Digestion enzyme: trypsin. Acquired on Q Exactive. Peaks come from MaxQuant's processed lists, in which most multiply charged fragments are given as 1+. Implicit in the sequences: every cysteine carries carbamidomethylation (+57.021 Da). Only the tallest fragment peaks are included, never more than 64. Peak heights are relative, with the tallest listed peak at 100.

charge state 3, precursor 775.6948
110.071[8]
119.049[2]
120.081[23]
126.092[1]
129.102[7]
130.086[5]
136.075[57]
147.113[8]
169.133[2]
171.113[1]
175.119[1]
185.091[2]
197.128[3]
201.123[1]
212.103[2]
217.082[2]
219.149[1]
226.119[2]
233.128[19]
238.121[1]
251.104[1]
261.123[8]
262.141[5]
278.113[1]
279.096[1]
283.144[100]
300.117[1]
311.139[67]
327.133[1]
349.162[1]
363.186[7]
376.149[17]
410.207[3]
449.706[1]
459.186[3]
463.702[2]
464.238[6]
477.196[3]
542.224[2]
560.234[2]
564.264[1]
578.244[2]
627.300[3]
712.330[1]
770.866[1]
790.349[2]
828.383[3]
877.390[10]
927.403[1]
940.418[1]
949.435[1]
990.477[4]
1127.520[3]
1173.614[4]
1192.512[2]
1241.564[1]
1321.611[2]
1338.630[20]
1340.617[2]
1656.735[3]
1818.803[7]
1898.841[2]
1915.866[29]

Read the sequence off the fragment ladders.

Neutral precursor mass: 2324.063 Da, from m/z 775.6948 at charge 3+.

From a start of water plus a proton (19.018), the y ions read from the C-terminal end:
y1 147.113: +128.095 = K
y2 262.141: +115.028 = D
y3 363.186: +101.045 = T
y4 464.238: +101.052 = T
y5 627.300: +163.062 = Y
y6 790.349: +163.049 = Y
y7 877.390: +87.041 = S
y8 990.477: +113.087 = L/I
y9 1127.520: +137.043 = H
y10 1241.564: +114.044 = N
y11 1338.630: +97.066 = P
y ion 1818.803: +480.173 = an unassigned stretch
y ion 1915.866: +97.063 = P
Step from the last y ion to MH+: 409.20 = an unassigned stretch

b series, read from the N-terminus, beginning at a proton (1.007):
b2 311.139: +310.132 = a gap, perhaps F + Y
b3 410.207: +99.068 = V

That gives [gap 310.132]VP[gap 480.173]PNHLSYYTTDK; these steps do not settle the rest. Mass does not tell L from I, so L stands for either.

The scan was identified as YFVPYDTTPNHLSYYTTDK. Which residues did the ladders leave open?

310.132 Da is YF, whose residues add up to 310.132.
480.173 Da is YDTT, whose residues add up to 480.186.
Peptide mass: 2324.064 Da (calculated).

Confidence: 0.99
Fragment matches:
* 110.071 = immonium H
* 120.081 = immonium F
* 129.102 = y1-H2O
* 130.086 = y1-NH3
* 136.075 = immonium Y
* 147.113 = y1
* 169.133 = int. VP-CO
* 197.128 = int. VP
* 201.123 = int. LS
* 212.103 = int. PN
* 217.082 = int. DT
* 233.128 = int. PY-CO
* 251.104 = int. SY
* 261.123 = int. PY
* 262.141 = y2
* 279.096 = int. YD
* 283.144 = a2
* 311.139 = b2
* 327.133 = int. YY
* 349.162 = int. PNH
* 363.186 = y3
* 376.149 = int. PYD
* 410.207 = b3
* 464.238 = y4
* 477.196 = int. PYDT
* 564.264 = y9(2+)
* 578.244 = int. PYDTT
* 627.300 = y5
* 770.866 = y13(2+)
* 790.349 = y6
* 828.383 = y14(2+)
* 877.390 = y7
* 949.435 = y16-H2O(2+)
* 990.477 = y8
* 1127.520 = y9
* 1241.564 = y10
* 1321.611 = y11-NH3
* 1338.630 = y11
* 1818.803 = y15
* 1898.841 = y16-NH3
* 1915.866 = y16